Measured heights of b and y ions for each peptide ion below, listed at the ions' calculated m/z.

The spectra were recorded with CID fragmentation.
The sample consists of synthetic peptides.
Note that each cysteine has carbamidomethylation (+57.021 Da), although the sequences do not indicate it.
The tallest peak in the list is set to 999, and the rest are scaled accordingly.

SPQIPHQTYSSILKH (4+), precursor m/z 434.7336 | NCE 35
156.08 240 y1+
185.09 210 b2+
199.13 40 y3++
255.67 60 y4++
284.17 50 y2+
299.19 60 y5++
313.15 80 b3+
316.84 80 y8+++
330.68 210 b6++
342.71 80 y6++
359.53 60 y9+++
394.71 90 b7++
397.26 360 y3+
405.22 270 y10+++
424.24 40 y7++
426.23 839 b4+
437.57 40 y11+++
445.23 50 b8++
475.26 999 y12+++
510.34 80 y4+
517.95 619 y13+++
523.29 20 b5+
526.76 60 b9++
527.62 30 b14+++
538.79 170 y9++
550.30 679 y14+++
570.28 60 b10++
597.37 100 y5+
607.32 70 y10++
613.79 80 b11++
655.85 659 y11++
660.35 30 b6+
670.34 30 b12++
684.40 90 y6+
712.39 10 y12++
726.88 10 b13++
847.47 10 y7+

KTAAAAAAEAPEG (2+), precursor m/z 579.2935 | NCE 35
301.19 20 b3+
302.13 619 y3+
372.22 30 b4+
373.17 200 y4+
428.73 10 b10++
443.26 70 b5+
477.26 60 b11++
502.21 60 y5+
514.30 140 b6+
541.78 170 b12++
585.34 50 b7+
644.29 100 y7+
656.37 110 b8+
715.33 60 y8+
785.42 240 b9+
786.36 110 y9+
856.45 999 b10+
857.40 390 y10+

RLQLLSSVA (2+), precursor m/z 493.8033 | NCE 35
189.12 16 y2+
256.17 16 b4++
276.16 49 y3+
363.19 131 y4+
398.25 49 b3+
399.75 426 b7++
449.28 999 b8++
476.27 377 y5+
511.34 33 b4+
589.36 16 y6+
624.42 197 b5+
711.45 98 b6+
798.48 229 b7+
897.55 33 b8+

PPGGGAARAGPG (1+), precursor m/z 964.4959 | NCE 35
366.18 20 b5+
437.21 30 b6+
457.25 10 y5+
508.25 40 b7+
528.29 20 y6+
656.35 30 y8+
664.35 150 b8+
713.37 20 y9+
735.39 70 b9+
770.39 999 y10+
792.41 50 b10+
867.44 110 y11+
889.46 60 b11+

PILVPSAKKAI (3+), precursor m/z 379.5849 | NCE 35
132.10 30 y1+
211.14 190 b2+
265.69 30 y5++
324.23 70 b3+
331.23 20 y3+
357.73 789 y7++
407.26 130 y8++
423.30 90 b4+
459.33 30 y4+
463.81 999 y9++
467.81 30 b9++
503.33 190 b10++
520.35 310 b5+
530.37 40 y5+
617.40 30 y6+
714.45 200 y7+
813.52 30 y8+

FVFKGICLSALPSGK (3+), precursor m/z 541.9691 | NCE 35
247.14 100 b2+
330.19 30 y7++
386.73 40 y8++
388.22 190 y4+
394.21 10 b3+
426.73 130 b7++
466.75 50 y9++
483.27 140 b8++
501.30 140 y5+
522.31 20 b4+
523.29 20 y10++
526.78 90 b9++
562.30 70 b10++
572.34 180 y6+
615.85 20 y12++
618.84 50 b11++
659.37 270 y7+
689.38 999 y13++
692.41 40 b6+
738.92 40 y14++
772.46 80 y8+
852.44 70 b7+
965.53 40 b8+
1123.60 20 b10+

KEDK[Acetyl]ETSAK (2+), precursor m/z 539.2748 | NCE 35
258.14 280 b2+
268.14 20 y5++
272.14 60 b4++
305.18 160 y3+
373.17 300 b3+
387.19 170 b6++
406.23 340 y4+
410.71 30 y7++
430.70 90 b7++
466.22 200 b8++
475.23 200 y8++
672.32 460 b5+
705.38 609 y6+
773.37 70 b6+
820.40 769 y7+
860.40 180 b7+
931.44 639 b8+
949.45 999 y8+

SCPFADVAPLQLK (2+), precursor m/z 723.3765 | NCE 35
248.07 40 b2+
260.20 10 y2+
492.19 30 b4+
563.23 60 b5+
598.39 280 y5+
599.85 999 y11++
669.43 200 y6+
678.26 50 b6+
679.86 20 y12++
768.50 70 y7+
777.32 90 b7+
848.36 160 b8+
883.52 170 y8+
954.56 130 y9+
1058.50 10 b10+
1101.63 30 y10+
1186.56 20 b11+
1198.68 280 y11+
1299.64 20 b12+